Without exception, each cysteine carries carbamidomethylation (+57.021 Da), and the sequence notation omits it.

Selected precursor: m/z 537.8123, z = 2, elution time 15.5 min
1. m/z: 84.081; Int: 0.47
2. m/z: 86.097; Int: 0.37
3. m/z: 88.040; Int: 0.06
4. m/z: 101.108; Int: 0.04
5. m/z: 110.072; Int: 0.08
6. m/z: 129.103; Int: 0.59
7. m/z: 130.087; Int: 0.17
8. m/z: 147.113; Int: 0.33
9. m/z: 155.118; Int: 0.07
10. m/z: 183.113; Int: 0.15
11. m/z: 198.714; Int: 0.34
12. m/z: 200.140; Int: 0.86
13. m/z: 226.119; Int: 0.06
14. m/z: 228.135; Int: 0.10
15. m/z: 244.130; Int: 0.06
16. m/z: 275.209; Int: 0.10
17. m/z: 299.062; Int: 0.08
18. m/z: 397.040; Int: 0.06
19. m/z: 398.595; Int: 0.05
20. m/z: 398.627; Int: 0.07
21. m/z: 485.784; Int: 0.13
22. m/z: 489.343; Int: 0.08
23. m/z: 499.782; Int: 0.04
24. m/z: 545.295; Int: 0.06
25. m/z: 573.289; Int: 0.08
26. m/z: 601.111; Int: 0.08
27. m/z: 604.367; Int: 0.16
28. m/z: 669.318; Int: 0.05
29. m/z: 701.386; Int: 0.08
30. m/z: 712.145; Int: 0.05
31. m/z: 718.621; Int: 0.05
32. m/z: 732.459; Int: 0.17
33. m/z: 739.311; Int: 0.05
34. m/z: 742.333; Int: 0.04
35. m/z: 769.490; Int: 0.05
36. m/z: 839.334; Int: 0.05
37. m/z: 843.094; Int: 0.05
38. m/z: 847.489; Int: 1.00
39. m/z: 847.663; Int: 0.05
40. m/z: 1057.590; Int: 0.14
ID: NIDKDTIKK
Posterior probability: 99%
Modified residues: none | Theoretical neutral mass: 1073.6081 Da | Precursor mass error: +1.8 ppm | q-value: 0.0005 | Residues whose order the peaks leave open: N1-I2, T6-I7
Assignments: 847.489 = y7; 200.140 = a2; 129.103 = y1-H2O; 84.081 = imm K-NH3; 86.097 = imm L/I; 147.113 = y1; 732.459 = y6; 130.087 = y1-NH3; 604.367 = y5; 275.209 = y2; 228.135 = b2; 489.343 = y4; 88.040 = imm D; 244.130 = internal-DK; 669.318 = b6-H2O; 101.108 = imm K

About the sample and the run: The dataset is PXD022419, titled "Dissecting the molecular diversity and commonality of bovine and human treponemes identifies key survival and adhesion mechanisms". Experimental condition: organism: Treponema phagedenis; material: cell pellet. Enzyme: trypsin. Spectra from Q Exactive.